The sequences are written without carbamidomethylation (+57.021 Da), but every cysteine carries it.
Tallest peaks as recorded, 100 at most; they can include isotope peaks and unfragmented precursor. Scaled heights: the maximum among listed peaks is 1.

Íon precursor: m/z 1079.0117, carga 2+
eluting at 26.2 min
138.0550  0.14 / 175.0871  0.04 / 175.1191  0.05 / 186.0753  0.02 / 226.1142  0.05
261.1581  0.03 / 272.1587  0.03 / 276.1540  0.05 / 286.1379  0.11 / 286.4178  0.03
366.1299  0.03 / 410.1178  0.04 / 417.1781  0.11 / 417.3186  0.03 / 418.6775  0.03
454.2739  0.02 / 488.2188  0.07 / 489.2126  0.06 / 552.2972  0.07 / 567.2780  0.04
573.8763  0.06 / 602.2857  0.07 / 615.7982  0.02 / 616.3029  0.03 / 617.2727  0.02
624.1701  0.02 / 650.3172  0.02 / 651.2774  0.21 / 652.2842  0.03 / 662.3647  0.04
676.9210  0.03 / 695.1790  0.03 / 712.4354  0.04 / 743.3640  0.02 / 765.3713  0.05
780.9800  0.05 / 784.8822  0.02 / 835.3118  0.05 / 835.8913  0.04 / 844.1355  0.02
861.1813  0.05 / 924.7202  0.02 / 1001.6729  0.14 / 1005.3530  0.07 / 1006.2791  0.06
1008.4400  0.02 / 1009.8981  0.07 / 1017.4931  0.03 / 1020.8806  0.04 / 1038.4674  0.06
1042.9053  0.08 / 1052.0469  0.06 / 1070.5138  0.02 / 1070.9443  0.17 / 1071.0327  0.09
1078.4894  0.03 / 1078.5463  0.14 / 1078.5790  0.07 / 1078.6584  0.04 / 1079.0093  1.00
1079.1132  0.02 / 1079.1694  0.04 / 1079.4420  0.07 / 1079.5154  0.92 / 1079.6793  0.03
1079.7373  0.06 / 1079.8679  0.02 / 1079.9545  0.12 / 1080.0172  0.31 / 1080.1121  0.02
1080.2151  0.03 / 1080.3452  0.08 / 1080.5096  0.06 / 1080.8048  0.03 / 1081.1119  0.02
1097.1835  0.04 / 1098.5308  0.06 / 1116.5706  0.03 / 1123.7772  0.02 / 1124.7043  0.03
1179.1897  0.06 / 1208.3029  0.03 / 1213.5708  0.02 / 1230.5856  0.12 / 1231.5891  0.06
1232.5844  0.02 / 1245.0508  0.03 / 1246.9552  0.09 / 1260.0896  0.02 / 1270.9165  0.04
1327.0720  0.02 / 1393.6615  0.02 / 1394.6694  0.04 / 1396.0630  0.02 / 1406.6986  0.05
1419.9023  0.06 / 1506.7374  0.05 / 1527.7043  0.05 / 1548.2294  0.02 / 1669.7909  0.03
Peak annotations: 175.1191 (y1 +R); 662.3647 (y5); 567.2780 (y9^2); 1230.5856 (y10 +P); 615.7982 (y10^2); 1393.6615 (y11 +Y); 1506.7374 (y12 +I); 1669.7909 (y13 +Y); 286.1379 (b3 +(+27.99)-SIG); 417.1781 (b4 +M); 488.2188 (b5 +A); 651.2774 (b6 +Y); 1213.5708 (y10-NH3); 1070.5138 (prec-NH3^2); 1079.0093 (prec^2); 652.2842 (b6 isotope); 1231.5891 (y10 isotope); 1232.5844 (y10 2nd isotope)
Putative IDs:
1. (+27.99)-SIGMAYIYPCPVDVMKER | 90%
Modifications: formylation on the N-terminus | Matched intensity: 29% | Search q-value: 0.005 | Neutral mass: 2156.009 Da | Order not shown by the fragments: S1-G3, C10-D13, V14-E17

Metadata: Digestion of the proteins employed trypsin. Tandem mass spectra were obtained by CID.